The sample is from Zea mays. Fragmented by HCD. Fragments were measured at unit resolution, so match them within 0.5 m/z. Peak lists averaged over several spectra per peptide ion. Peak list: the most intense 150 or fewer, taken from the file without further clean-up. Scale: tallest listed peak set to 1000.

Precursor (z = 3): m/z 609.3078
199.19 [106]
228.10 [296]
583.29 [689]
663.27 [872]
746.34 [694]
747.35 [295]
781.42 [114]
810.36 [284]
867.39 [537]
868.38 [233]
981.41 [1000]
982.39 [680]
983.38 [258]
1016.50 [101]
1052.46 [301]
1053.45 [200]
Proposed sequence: RFLDMFGNVVM[Oxidation]DIPR - strong, 90%
Modified residues: oxidation on M11; Monoisotopic mass: 1824.9015 Da; Intensity explained: 71%; Cleavages seen: 5 of 14; From protein: Pyruvate, phosphate dikinase 1, chloroplastic (PPDK1, P11155); Position in protein: 210-224; Taxon: Zea mays; Stretches of unproven order: R1-M5, V10-R15
Fragment annotation: 746.34 y6, 1016.50 y9, 663.27 b5, 810.36 b6, 867.39 b7, 981.41 b8, 747.35 y6 M+1, 868.38 b7 M+1, 982.39 b8 M+1